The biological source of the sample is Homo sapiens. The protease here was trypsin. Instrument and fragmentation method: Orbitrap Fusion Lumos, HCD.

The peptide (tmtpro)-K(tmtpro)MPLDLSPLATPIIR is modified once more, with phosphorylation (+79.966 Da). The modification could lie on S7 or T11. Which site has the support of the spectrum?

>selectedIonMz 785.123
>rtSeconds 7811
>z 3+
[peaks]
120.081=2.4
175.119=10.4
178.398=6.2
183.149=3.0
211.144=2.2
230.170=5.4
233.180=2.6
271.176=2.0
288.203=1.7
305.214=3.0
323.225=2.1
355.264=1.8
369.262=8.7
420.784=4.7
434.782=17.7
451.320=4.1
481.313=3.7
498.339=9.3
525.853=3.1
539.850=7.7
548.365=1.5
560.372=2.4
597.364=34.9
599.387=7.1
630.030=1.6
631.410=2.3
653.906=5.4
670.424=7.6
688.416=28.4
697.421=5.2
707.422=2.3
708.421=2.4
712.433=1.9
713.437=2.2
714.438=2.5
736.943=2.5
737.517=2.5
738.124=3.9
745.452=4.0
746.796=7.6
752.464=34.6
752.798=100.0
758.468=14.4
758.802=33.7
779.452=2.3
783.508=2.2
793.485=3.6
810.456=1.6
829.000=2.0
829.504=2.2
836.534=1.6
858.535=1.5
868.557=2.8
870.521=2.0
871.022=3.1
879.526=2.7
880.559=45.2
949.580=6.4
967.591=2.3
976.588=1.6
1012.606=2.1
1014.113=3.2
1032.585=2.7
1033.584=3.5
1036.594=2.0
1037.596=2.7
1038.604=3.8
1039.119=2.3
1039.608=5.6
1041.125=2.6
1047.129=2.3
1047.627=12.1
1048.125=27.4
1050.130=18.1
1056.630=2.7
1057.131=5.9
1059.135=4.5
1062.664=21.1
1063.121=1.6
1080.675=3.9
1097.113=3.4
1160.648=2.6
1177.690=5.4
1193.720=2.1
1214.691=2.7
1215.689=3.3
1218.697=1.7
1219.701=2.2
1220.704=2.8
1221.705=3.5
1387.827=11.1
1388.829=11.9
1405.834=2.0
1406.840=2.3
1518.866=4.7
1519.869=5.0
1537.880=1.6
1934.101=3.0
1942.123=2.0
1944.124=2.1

A modification at S7 accounts for y5 at 599.387, y6 at 670.424 and y8 at 880.559, whereas one at T11 does not. The modification resides on S7; written in full, (tmtpro)-K(tmtpro)MPLDLS(ph)PLATPIIR.

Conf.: 99%
Matched peaks: 880.559 (y8); 597.364 (b5++); 752.464 (prec-H3PO4+++); 688.416 (b7-H3PO4++); 1062.664 (y10-H3PO4); 434.782 (b2++); 1388.829 (y13-H3PO4 isotope); 1387.827 (y13-H3PO4); 175.119 (y1); 498.339 (y4); 369.262 (b1++); 539.850 (b4++); 670.424 (y6); 599.387 (y5); 949.580 (y9-H3PO4); 1177.690 (y11-H3PO4); 653.906 (b6++); 1519.869 (y14-H3PO4 isotope); 1518.866 (y14-H3PO4); 481.313 (y4-NH3); 793.485 (b9-H3PO4++); 1033.584 (b13++); 305.214 (cleaved tag); 183.149 (internal PL-CO); 868.557 (b2); 879.526 (b11-H3PO4++); 1160.648 (y10); 737.517 (b1); 736.943 (b8-H3PO4++); 779.452 (prec-NH3+++); 211.144 (internal PL); 829.504 (b10-H3PO4++ isotope); 783.508 (y7); 1193.720 (b5); 271.176 (y2-NH3); 829.000 (b10-H3PO4++); 288.203 (y2)